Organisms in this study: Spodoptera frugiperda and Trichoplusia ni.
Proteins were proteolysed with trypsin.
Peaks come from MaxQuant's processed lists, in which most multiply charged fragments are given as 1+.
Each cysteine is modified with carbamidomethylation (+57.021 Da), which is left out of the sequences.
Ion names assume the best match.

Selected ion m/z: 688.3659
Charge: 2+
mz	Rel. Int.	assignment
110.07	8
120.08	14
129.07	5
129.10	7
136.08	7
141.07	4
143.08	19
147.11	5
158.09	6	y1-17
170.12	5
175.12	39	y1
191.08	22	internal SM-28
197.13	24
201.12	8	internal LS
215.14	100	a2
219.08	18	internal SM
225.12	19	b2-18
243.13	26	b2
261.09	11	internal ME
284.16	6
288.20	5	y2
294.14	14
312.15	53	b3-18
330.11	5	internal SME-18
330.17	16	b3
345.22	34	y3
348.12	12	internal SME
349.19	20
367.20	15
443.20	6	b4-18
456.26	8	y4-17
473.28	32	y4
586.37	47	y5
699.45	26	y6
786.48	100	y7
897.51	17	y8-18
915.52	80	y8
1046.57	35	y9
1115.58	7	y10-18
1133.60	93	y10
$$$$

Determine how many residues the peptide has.
Length: 12 residues.

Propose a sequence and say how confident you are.
ELSMESLLQGLR
Match probability: 99%

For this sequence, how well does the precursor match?
The m/z should be 688.3661 in theory, so the error is -0.3 ppm.

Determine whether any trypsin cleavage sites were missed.
No missed cleavages.

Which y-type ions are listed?
y1, y2, y3, y4, y5, y6, y7, y8, y9 and y10.

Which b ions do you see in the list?
b2 and b3.